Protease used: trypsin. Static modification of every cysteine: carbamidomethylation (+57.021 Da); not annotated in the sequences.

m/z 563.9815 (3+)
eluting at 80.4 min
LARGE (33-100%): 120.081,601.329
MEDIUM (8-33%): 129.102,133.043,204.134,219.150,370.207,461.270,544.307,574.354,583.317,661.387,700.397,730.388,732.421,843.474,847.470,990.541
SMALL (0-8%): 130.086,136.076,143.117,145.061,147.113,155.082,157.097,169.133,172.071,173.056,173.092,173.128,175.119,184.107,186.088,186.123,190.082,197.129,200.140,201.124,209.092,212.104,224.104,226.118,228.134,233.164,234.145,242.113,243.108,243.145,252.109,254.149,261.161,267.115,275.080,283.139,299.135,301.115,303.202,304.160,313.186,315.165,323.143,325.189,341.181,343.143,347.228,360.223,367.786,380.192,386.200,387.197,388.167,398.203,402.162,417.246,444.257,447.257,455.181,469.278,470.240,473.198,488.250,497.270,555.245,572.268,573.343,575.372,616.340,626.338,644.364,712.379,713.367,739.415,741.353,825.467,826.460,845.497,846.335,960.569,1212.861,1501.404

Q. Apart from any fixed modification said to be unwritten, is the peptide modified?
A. No, nothing to report.

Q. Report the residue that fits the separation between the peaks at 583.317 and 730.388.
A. The observed gap, 147.071, agrees with the residue mass of phenylalanine (F), 147.068.

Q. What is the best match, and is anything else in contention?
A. NKPVGSFLFVGPSGVGK - 0.99

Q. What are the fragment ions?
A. 120.081 = immonium F | 601.329 = y7 | 730.388 = b7 | 700.397 = y8 | 544.307 = y6 | 129.102 = y1-H2O | 843.474 = b8 | 847.470 = y9 | 990.541 = b9 | 583.317 = b6 | 204.134 = y2 | 226.118 = b2-NH3 | 398.203 = internal PSGVG | 243.145 = b2 | 341.181 = internal PVGS | 242.113 = internal GPS | 360.223 = y4 | 233.164 = internal FL-CO | 147.113 = y1 | 169.133 = internal PV-CO | 488.250 = internal PVGSF | 713.367 = b7-NH3 | 447.257 = y5 | 130.086 = y1-NH3 | 303.202 = y3 | 417.246 = internal LFVG | 261.161 = internal FL | 145.061 = internal GS | 155.082 = internal GP | 157.097 = internal VG | 254.149 = internal PVG | 712.379 = b7-H2O | 825.467 = b8-H2O | 197.129 = internal PV | 186.123 = y2-H2O | 626.338 = y13^2+ | 224.104 = internal GPS-H2O | 299.135 = internal GPSG
Likely co-fragmented peptide: DGQTAVCNLASINLSK/3 at m/z 564.28, with 173.056 = b2 | 234.145 = y2 | 301.115 = b3 | 347.228 = y3 | 402.162 = b4 | 461.270 = y4 | 473.198 = b5 | 572.268 = b6 | 574.354 = y5 | 661.387 = y6 | 732.421 = y7 | 846.335 = b8